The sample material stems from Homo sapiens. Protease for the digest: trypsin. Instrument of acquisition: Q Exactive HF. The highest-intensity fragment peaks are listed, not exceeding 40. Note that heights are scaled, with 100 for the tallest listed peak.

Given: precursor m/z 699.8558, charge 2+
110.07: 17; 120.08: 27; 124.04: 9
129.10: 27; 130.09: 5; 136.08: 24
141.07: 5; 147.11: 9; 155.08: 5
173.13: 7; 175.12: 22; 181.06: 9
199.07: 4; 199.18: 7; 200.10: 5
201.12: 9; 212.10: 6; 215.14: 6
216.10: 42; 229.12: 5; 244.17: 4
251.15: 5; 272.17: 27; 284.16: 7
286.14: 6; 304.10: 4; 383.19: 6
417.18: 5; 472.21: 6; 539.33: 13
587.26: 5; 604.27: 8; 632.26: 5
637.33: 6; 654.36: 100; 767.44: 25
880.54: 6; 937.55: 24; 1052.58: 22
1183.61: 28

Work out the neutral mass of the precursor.
Neutral mass = 2 × (m/z − 1.00728) = 1397.697 Da.

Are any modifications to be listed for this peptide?
No, there is none to report.

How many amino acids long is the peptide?
It has 13 residues.

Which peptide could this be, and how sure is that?
SQMDGLIPGVEPR, near certain, 99%

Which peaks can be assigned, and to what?
| m/z | ion |
|---|---|
| 155.08 | PG internal |
| 175.12 | y1 |
| 199.07 | b2-NH3 |
| 201.12 | VE-CO internal |
| 216.10 | b2 |
| 229.12 | VE internal |
| 272.17 | y2 |
| 286.14 | DGL internal |
| 304.10 | MDG internal |
| 383.19 | PGVE internal |
| 417.18 | MDGL internal |
| 637.33 | y6-NH3 |
| 654.36 | y6 |
| 767.44 | y7 |
| 937.55 | y9 |
| 1052.58 | y10 |
| 1183.61 | y11 |

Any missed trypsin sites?
None.

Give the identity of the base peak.
The identity of the m/z 654.36 peak is y6: the last 6 residues (PGVEPR), charge 1+.

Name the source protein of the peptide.
Nucleolar protein 58 (NOP58, Q9Y2X3), residues 121 to 133.

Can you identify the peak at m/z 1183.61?
The identity of the m/z 1183.61 peak is y11: the last 11 residues (MDGLIPGVEPR), charge 1+.